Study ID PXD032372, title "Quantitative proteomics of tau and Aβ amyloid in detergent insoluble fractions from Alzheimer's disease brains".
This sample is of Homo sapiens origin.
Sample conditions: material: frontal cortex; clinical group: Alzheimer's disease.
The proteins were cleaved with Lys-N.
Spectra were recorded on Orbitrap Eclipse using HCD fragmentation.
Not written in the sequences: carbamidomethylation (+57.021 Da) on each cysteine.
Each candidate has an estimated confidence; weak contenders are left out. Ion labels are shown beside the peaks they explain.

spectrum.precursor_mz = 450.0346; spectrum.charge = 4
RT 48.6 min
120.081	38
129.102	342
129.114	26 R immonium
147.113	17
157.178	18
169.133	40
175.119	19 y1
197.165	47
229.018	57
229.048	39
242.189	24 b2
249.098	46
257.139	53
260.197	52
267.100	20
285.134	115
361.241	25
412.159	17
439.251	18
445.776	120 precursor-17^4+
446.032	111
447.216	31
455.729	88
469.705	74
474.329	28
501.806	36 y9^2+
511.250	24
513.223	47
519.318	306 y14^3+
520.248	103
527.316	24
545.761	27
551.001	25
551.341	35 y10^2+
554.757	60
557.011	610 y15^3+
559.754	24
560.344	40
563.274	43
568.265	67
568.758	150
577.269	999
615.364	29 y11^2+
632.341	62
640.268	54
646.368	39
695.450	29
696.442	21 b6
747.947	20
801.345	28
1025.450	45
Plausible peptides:
1. KLGLRQVTGVTRVTIR - 90%
Elemental formula: C78H145N27O21 | Precursor error: -0.9 ppm | Share of listed intensity explained: 28% | Bonds covered: 6 of 15 | Source protein: Nascent polypeptide-associated complex subunit alpha (NACA, Q13765) | Residues: 82-97 | Precursor neutral mass: 1796.109 Da | Residues the ladder does not order: G3-R5, T8-I15